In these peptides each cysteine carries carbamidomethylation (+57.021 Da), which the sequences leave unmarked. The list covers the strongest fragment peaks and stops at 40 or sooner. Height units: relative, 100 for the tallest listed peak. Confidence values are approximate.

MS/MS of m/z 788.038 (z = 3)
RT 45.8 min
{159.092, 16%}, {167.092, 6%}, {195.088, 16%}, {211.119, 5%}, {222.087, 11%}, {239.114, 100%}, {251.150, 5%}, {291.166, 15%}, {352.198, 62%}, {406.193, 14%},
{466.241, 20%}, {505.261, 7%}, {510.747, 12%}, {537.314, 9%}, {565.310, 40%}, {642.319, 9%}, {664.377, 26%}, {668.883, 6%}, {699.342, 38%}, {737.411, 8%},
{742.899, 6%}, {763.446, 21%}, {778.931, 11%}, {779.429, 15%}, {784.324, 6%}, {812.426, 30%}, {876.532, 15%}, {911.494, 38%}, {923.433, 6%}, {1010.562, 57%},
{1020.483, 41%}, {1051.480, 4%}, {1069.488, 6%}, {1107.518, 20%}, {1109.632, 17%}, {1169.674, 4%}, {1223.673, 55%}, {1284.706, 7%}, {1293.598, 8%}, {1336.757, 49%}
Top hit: GHAGAVMCLTAWSPSQNFASGGR
Probability correct: 0.90
Close rivals: nothing close
Chemical formula: C100H152N32O31S2
Calculated monoisotopic mass: 2361.0743 Da
Share of listed intensity explained: 17%
Backbone bonds with an ion: 6 of 22
Neutral mass: 2361.092 Da
Marked peaks:
y10	1020.48
y11	1107.52
b2	195.09
W immonium	159.09
y10++	510.75
y12	1293.60
b11	1069.49
a2	167.09
b8	784.32
y9	923.43
b11-H2O	1051.48

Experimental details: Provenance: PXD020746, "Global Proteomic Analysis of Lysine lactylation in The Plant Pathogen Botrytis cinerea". Peptides were generated by digestion with trypsin. Instrument and fragmentation method: Q Exactive HF, HCD.